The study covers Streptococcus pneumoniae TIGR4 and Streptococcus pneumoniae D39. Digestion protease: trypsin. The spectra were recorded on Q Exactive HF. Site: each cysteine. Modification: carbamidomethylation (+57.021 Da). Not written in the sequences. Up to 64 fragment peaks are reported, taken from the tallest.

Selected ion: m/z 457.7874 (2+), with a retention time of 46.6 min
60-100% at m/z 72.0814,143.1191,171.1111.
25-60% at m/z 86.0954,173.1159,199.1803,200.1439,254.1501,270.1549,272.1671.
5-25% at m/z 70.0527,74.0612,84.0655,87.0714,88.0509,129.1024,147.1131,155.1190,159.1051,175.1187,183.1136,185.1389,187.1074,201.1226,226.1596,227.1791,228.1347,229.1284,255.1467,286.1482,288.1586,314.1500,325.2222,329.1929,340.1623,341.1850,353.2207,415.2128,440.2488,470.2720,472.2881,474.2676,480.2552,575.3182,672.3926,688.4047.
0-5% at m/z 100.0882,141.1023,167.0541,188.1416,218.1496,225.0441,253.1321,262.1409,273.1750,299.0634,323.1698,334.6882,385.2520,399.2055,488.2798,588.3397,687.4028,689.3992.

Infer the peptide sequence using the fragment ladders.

The 2+ precursor ion, m/z 457.7874, has neutral mass 913.560 Da.

For the y series, read from the C-terminus and start from water plus a proton (19.018):
y1 175.1187: +156.1009 = R
y2 272.1671: +97.0484 = P
y4 474.2676: +202.1005 = a mass that would fit T + T
y5 575.3182: +101.0506 = T
y6 688.4047: +113.0865 = L/I
From the final y ion to the whole peptide (MH+): 226.16 = a mass that would fit L/I + L/I

Sequence with mass gaps: [226.16 Da]LT[202.1005 Da]PR. Read L as L or I.

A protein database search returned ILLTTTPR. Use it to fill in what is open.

226.16: IL, 226.168 by calculation
202.1005: TT, 202.095 by calculation
Total: 913.560 Da calculated, 913.560 Da from the precursor.

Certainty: 0.98
What each peak is:
175.1187	y1
272.1671	y2
474.2676	y4
575.3182	y5
288.1586	y5 2+
688.4047	y6
227.1791	b2
255.1467	y2-NH3
229.1284	y4-NH3 2+
199.1803	a2
74.0612	Imm-T
86.0954	Imm-L/I